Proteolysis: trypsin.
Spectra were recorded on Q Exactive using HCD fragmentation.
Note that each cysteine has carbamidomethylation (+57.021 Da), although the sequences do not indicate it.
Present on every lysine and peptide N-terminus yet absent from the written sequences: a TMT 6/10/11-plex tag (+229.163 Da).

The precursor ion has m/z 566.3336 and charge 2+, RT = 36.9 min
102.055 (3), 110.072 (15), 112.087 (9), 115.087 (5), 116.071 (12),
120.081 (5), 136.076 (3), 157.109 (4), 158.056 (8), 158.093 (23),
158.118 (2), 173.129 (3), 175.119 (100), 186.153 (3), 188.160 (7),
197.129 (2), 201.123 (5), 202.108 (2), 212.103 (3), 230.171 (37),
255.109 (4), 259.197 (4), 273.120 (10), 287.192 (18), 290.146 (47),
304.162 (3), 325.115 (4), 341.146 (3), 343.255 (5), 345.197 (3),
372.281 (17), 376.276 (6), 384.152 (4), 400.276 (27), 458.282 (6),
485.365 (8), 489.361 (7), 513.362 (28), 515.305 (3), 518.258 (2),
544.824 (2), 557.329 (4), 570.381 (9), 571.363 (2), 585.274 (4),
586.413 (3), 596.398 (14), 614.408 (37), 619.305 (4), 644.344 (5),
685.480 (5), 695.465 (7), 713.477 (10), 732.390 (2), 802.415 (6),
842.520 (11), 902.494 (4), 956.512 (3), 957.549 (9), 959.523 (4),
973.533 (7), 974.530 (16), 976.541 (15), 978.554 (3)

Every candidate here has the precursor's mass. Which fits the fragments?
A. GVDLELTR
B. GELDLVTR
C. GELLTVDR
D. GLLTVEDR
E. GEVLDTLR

D

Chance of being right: 99%
Peak labels: 102.055 immonium E, 112.087 immonium R-NH3, 157.109 y1-H2O, 158.093 y1-NH3, 173.129 int. TV-CO, 175.119 y1, 201.123 int. TV, 230.171 tag ion, 259.197 a1, 273.120 y2-NH3, 287.192 b1, 290.146 y2, 372.281 a2, 400.276 b2, 485.365 a3, 513.362 b3, 518.258 y4, 557.329 precursor-H2O++, 586.413 a4, 596.398 b4-H2O, 614.408 b4, 619.305 y5, 685.480 a5, 695.465 b5-H2O, 713.477 b5, 732.390 y6, 842.520 b6, 957.549 b7